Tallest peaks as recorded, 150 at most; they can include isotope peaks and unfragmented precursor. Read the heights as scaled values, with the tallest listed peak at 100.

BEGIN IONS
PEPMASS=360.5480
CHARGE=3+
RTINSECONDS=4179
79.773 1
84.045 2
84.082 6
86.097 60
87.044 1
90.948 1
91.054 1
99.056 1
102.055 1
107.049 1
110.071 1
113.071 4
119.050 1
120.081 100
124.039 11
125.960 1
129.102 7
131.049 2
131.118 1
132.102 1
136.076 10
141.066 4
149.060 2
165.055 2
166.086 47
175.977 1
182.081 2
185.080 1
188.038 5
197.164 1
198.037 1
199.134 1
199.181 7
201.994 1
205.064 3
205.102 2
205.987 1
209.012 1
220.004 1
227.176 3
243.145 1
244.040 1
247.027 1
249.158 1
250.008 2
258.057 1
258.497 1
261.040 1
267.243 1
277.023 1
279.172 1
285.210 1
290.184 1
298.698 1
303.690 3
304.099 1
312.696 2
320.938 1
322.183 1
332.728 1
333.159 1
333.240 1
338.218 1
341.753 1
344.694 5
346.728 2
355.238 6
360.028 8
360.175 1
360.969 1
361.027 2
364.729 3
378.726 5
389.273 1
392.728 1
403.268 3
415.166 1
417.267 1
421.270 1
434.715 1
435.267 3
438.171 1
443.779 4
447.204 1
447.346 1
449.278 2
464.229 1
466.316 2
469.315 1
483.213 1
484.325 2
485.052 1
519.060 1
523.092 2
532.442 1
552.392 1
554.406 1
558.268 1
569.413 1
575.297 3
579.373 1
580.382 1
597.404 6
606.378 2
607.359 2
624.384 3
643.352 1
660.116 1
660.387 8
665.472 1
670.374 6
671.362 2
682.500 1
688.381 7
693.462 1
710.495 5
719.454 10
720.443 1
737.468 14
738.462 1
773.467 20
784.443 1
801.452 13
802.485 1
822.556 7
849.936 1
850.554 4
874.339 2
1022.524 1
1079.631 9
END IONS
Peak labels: 166.086 -> y1+; 279.172 -> y2+; 205.064 -> b2+; 333.159 -> b3+; 447.204 -> b4+; 575.297 -> b5+; 688.381 -> b6+; 344.694 -> b6++; 141.066 -> b2-CH4SO+; 558.268 -> b5-NH3+; 624.384 -> b6-CH4SO+; 670.374 -> b6-H2O+; 737.468 -> b7-CH4SO+; 784.443 -> b7-NH3+; 850.554 -> b8-CH4SO+; 660.387 -> a6+; 1079.631 -> parent+; 199.181 -> int. IL-CO; 227.176 -> int. IL; 243.145 -> int. KN; 469.315 -> int. NKIL; 484.325 -> int. KNKI; 84.082 -> imm. K-NH3; 86.097 -> imm. L/I; 120.081 -> imm. F
Assignment: GM(ox)KNKILIF
Match probability: 99%
Elemental formula: C50H86N12O12S
Calculated mass: 1078.6209 Da
Precursor mass error: +1.2 ppm
Intensity explained: 58%
Backbone bonds with an ion: 7 of 8
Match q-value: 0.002
Precursor neutral mass: 1078.622 Da
Order not fixed by the main ion series: G1-M2

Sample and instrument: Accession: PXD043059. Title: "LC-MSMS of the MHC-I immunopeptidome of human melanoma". organism=Homo sapiens. Sample details: extract: MHC class I immunoprecipitated peptides. Sample preparation did not include digestion with a protease. Tandem mass spectra were obtained on orbitrap.